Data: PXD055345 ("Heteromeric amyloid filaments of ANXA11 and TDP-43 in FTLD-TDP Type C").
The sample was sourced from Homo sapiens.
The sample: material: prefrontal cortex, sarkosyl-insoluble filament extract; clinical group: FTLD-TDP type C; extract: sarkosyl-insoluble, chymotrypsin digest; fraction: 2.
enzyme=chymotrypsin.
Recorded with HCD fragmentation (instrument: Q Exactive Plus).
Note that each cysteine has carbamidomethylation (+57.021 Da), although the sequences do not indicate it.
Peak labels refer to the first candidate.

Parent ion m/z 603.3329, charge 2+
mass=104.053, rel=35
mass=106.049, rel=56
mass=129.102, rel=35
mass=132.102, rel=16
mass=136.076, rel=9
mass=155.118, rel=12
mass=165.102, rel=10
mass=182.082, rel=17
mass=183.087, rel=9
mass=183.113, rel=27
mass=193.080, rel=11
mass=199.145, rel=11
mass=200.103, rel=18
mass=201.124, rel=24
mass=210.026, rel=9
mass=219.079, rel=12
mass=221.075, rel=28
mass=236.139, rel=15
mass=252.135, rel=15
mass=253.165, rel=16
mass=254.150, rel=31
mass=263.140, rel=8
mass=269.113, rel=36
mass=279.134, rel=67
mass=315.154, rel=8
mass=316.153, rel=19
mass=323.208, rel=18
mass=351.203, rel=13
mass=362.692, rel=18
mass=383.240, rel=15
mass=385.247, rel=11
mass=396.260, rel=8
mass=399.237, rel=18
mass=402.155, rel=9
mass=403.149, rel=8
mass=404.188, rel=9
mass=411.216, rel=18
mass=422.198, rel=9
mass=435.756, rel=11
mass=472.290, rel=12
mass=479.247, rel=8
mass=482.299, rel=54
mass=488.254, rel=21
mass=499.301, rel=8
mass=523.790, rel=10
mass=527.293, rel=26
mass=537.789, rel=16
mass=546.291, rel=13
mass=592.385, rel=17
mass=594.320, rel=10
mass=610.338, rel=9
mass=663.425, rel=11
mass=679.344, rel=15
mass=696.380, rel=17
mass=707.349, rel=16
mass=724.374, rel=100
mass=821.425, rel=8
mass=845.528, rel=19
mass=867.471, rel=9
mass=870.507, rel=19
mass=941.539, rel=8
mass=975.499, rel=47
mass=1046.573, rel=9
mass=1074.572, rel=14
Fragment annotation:
132.102 → y1 +L
385.247 → y4 +PGV
482.299 → y5 +P
399.237 → b3 +IER
610.338 → b5 +PN
724.374 → b6 +N
362.692 → b6^2+
821.425 → b7 +P
411.216 → b7^2+
975.499 → b9 +PG
488.254 → b9^2+
1074.572 → b10 +V
537.789 → b10^2+
707.349 → b6-NH3
479.247 → b9-H2O^2+
696.380 → a6
1046.573 → a10
252.135 → int PPG
254.150 → int PGV
351.203 → int PPGV
Likeliest peptide: IERPNNPPGVL
Match confidence: near certain
Could also be: none
PTMs: none | Matched intensity: 38% | Cleavages seen: 6 of 10 | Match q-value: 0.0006 | Precursor neutral mass: 1204.651 Da | Residues the ladder does not order: I1-R3, P4-N5, P8-G9